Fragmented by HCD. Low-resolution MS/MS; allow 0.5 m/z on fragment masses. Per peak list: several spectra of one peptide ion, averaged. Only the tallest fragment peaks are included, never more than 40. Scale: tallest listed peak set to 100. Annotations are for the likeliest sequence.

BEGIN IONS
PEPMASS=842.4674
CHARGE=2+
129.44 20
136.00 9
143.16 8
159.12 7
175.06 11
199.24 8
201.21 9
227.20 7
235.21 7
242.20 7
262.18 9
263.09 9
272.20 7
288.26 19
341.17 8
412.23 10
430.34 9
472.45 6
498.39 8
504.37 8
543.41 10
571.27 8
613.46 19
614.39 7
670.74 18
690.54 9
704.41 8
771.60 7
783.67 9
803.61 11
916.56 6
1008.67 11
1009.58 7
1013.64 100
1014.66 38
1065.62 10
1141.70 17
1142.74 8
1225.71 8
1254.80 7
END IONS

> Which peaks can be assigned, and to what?
143.16 (b2+); 175.06 (y1+); 262.18 (y2+); 412.23 (b5-H2O+); 430.34 (b5+); 504.37 (y4+); 543.41 (b6+); 571.27 (y10++); 690.54 (y6+); 771.60 (y14++); 803.61 (y7+); 916.56 (y8+); 1013.64 (y9+); 1014.66 (y9+ iso1); 1141.70 (y10+); 1142.74 (y10+ iso1); 1254.80 (y11+)

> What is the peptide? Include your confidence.
1. AAASELKPILGEIESR (confident)